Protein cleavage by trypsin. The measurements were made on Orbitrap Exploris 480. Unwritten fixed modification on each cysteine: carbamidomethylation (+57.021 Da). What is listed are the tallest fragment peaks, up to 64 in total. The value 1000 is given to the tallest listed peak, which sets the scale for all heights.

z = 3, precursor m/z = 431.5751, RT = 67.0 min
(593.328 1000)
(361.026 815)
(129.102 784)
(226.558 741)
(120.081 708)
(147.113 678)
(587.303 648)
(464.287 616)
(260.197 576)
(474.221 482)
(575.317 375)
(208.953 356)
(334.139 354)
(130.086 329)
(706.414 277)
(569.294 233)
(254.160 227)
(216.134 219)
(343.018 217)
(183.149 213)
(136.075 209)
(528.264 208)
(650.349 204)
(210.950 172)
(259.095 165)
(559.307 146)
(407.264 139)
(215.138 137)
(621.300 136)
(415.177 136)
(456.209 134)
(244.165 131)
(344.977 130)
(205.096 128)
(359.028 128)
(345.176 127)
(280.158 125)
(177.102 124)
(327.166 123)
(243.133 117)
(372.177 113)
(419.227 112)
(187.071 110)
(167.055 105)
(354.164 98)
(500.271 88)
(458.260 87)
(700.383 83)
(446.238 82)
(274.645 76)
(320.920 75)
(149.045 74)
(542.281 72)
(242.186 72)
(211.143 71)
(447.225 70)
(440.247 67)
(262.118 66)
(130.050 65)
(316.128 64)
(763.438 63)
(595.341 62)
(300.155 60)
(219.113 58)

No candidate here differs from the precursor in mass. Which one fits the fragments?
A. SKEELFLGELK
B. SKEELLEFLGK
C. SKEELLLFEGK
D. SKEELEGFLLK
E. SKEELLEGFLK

E. Count of matched b and y ions: 7 for A, 9 for B, 8 for C, 7 for D and 11 for E.

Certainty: almost certain
Explained peaks: y1 at 147.11; y2 at 260.20; y3 at 407.26; y4 at 464.29; y5 at 593.33; y6 at 706.41; b2 at 216.13; b3 at 345.18; b4 at 474.22; b5 at 587.30; b6 at 700.38; y1-H2O at 129.10; y1-NH3 at 130.09; y2-H2O at 242.19; y5-H2O at 575.32; b3-H2O at 327.17; b4-H2O at 456.21; b5-H2O at 569.29; a5 at 559.31; int GF-CO at 177.10; int EG at 187.07; int GF at 205.10; int EL-CO at 215.14; int EL at 243.13; int LEG at 300.16; int EGF-H2O at 316.13; int EGF at 334.14; int EEL-H2O at 354.16; int EEL at 372.18; int LEGF at 447.23; int KEEL at 500.27; Imm-F at 120.08